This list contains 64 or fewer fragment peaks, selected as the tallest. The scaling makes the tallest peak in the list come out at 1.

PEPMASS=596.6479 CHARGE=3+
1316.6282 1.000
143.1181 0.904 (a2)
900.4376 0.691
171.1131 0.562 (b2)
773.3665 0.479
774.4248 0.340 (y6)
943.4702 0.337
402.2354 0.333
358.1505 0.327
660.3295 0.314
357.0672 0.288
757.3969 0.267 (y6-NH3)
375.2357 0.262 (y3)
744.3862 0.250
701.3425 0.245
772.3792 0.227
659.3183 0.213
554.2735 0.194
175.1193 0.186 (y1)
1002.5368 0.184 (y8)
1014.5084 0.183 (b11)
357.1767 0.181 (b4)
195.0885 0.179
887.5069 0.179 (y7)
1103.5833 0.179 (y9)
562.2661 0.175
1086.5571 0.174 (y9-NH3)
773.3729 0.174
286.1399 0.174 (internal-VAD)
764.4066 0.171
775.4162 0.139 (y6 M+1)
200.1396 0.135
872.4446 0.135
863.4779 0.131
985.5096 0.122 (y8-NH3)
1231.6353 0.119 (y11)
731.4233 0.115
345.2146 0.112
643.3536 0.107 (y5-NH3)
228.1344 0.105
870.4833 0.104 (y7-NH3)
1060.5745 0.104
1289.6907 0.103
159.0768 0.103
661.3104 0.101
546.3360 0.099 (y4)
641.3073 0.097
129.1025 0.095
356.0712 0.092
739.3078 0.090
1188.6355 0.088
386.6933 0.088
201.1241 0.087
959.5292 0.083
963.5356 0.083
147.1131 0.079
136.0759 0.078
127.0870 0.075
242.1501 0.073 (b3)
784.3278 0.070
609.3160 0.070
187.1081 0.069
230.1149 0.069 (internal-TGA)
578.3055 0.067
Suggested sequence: AVADVTGATDLNNK(+43.01)SLR
Probability correct: 0.90
Other possibilities: none
Modified residues: carbamylation on K14
Molecular formula: C73H126N24O28
Precursor error: +2.5 ppm
Matched intensity: 36%
Bond coverage: 11 of 16
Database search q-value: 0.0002
Protein match: Alanine--tRNA ligase (alaS, A0A7H8UDQ4)
Taxon: Enterobacter cloacae
Neutral mass: 1786.922 Da

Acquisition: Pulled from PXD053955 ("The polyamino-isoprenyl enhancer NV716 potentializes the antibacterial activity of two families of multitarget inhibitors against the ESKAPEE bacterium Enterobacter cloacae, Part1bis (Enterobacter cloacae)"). Origin (species): Enterobacter cloacae. Sample details: strain: ATCC 23355; material: cell lysate; extract: streptavidin enrichment of click-labelled proteins. Digestion of the proteins employed trypsin. Data were collected on Q Exactive Plus. Multiply charged fragments may be listed at their singly charged m/z, since the data were charge-deconvoluted.